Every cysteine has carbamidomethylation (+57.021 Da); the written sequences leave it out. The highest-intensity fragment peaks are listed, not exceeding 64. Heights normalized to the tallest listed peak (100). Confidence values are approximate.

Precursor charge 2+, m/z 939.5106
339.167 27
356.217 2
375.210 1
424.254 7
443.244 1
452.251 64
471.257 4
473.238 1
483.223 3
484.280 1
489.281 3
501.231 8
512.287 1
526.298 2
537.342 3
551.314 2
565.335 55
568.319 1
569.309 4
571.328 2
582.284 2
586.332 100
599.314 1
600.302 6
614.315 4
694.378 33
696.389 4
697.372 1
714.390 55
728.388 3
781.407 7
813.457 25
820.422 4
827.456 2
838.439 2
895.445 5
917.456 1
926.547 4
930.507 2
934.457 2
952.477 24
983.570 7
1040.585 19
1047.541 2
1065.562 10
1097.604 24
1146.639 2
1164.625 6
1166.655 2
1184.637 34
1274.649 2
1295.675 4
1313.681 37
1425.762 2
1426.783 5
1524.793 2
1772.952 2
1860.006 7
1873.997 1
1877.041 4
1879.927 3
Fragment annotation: nothing assigned
Leading candidate: none found
Precursor neutral mass: 1877.007 Da

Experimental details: The sample was obtained from Homo sapiens. Digestion enzyme: trypsin. Instrument: maXis.